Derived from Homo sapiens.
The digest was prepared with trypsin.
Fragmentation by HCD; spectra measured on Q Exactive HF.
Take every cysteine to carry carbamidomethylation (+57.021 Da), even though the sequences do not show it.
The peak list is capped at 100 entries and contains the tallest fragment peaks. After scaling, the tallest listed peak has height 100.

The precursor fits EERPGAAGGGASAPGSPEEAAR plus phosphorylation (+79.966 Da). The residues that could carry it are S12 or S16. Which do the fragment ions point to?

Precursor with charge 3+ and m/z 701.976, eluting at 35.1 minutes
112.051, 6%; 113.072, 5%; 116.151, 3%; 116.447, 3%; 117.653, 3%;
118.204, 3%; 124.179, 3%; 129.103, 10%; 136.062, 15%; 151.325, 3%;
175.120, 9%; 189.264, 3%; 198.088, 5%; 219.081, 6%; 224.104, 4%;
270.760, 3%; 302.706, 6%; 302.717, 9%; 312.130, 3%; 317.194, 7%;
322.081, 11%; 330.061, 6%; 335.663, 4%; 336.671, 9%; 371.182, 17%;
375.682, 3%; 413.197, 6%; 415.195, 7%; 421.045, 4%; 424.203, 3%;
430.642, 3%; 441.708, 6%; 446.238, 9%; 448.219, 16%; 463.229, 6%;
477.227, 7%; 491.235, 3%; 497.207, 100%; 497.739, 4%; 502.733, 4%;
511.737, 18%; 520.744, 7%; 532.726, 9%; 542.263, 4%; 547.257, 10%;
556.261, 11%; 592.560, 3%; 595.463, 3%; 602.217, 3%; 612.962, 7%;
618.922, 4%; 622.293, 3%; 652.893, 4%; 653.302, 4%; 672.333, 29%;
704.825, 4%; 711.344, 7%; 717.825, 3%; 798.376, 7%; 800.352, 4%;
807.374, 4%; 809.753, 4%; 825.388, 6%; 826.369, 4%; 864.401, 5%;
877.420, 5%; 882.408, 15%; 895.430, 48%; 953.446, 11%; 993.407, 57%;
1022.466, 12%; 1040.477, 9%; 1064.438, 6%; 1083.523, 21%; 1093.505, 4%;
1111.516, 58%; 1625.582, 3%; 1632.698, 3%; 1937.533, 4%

When tested against y9++ at 497.207, y9 at 993.407 and b13 at 1111.516, the placement at S16 holds and the placement at S12 does not. The modified site is S16, giving EERPGAAGGGASAPGS[+79.9663]PEEAAR.

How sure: 99%
Fragment annotation: {"y9++": 497.207, "b13": 1111.516, "y9": 993.407, "y9-H3PO4": 895.430, "y6": 672.333, "a13": 1083.523, "b12-H2O++": 511.737, "y7-H3PO4++": 371.182, "y9-H3PO4++": 448.219, "b10": 882.408, "b12-H2O": 1022.466, "b11": 953.446, "b13++": 556.261, "internal-PGS[+79.9663]": 322.081, "b13-H2O++": 547.257, "b12": 1040.477, "y4": 446.238, "y6++": 336.671, "y10++": 532.726, "y1": 175.120, "b7": 711.344, "y3": 317.194, "y8-H3PO4": 798.376, "b11++": 477.227, "b3": 415.195, "b12++": 520.744, "b9++": 413.197, "b9": 825.388, "y10": 1064.438, "b10++": 441.708, "b10-H2O": 864.401, "b13-H2O": 1093.505, "b9-H2O": 807.374, "b8-H2O++": 375.682, "b6-H2O": 622.293}